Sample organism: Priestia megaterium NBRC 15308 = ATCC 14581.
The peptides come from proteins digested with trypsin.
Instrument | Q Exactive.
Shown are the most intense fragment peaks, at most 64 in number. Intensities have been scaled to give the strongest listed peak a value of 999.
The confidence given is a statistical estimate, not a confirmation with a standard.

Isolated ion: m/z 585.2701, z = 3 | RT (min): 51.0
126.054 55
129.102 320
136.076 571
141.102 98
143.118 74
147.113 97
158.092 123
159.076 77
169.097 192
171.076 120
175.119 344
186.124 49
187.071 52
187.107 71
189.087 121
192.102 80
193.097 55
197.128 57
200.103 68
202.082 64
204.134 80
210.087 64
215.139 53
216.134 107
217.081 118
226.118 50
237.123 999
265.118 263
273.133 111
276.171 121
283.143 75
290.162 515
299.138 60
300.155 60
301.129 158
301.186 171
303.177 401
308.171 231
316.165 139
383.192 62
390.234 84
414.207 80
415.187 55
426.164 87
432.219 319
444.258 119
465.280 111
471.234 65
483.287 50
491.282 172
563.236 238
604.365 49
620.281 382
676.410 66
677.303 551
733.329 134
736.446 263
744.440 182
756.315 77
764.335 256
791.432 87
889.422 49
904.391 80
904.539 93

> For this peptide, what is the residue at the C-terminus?
Arginine, i.e. R.

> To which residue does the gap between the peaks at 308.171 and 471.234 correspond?
The step is 163.063; tyrosine (Y) has residue mass 163.063 and matches it.

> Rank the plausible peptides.
GIHYFDVGTSGGMEGAR [very strong, 99%]

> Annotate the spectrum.
y1	175.119
y3	303.177
y4	432.219
y6	620.281
y7	677.303
y8	764.335
b3	308.171
b4	471.234
b6	733.329
b8	889.422
y1-NH3	158.092
y4-H2O	414.207
y10-H2O	904.391
b3-H2O	290.162
a2	143.118
int. GT	159.076
int. TS-H2O	171.076
int. EG	187.071
int. TS	189.087
int. SGG	202.082
int. HY-CO	273.133
int. HY	301.129
int. YFD	426.164
imm Y	136.076

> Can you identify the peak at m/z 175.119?
At m/z 175.119: y1, corresponding to the last residue (R), charge 1+.

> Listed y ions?
y1, y3, y4, y6, y7 and y8.